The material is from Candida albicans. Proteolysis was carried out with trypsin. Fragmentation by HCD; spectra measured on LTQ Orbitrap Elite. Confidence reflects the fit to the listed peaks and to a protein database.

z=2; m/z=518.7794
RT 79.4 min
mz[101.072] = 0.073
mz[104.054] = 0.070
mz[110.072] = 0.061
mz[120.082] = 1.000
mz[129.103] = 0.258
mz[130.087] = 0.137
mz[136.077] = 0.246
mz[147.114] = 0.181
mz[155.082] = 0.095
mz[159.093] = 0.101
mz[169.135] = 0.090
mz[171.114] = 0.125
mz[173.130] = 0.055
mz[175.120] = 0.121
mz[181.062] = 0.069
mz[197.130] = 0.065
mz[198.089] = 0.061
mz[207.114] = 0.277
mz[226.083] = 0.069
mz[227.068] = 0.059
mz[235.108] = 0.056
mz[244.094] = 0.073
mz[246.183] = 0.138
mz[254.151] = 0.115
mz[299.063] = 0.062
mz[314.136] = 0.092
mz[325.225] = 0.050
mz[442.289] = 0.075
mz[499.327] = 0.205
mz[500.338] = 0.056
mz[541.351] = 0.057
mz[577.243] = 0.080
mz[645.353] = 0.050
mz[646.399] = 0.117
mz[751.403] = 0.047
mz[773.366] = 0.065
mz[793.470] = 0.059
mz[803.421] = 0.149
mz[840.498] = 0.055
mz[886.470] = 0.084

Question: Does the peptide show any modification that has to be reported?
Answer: Nope.

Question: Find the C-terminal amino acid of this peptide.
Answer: Lysine, written K.

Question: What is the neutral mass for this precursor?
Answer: Evaluating 2 × (m/z − 1.00728) gives 1035.544 Da.

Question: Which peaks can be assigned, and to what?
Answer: a1 (101.072), immonium F (120.082), y1-H2O (129.103), y1-NH3 (130.087), y1 (147.114), internal GP (155.082), internal PV-CO (169.135), internal PV (197.130), b2-H2O (226.083), b2-NH3 (227.068), b2 (244.094), y2 (246.183), internal GPV (254.151), y5 (499.327), b5-H2O (577.243), y6 (646.399), b7-H2O (773.366), y7 (793.470)

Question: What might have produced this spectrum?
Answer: QDFFGPVVK [99%]

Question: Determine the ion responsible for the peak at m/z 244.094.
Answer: m/z 244.094 is labelled b2, which refers to the first 2 residues (QD), charge 1+.

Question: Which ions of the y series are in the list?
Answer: y1, y2, y5, y6 and y7.

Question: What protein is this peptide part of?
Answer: Bifunctional protein GAL10 (GAL10, A0A1D8PCN0), residues 455 to 463.

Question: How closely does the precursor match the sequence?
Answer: Computed m/z 518.7767, giving +5.1 ppm error.